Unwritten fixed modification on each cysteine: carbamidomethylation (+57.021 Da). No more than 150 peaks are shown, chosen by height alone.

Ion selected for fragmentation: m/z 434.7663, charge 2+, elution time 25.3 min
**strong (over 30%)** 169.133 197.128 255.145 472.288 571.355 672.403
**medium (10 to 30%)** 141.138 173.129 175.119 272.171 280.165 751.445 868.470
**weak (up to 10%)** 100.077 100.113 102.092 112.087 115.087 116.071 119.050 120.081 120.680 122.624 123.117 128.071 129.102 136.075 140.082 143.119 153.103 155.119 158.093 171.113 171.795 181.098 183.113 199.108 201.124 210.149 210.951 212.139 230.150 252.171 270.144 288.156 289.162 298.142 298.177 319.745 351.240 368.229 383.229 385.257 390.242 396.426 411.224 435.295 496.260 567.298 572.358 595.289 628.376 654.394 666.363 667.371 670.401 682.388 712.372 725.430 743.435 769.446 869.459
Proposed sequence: unknown

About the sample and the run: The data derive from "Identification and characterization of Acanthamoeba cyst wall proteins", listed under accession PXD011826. The sample was obtained from Acanthamoeba castellanii str. Neff. Recorded for this sample: strain: Neff; material: purified mature cyst walls. The protease here was trypsin.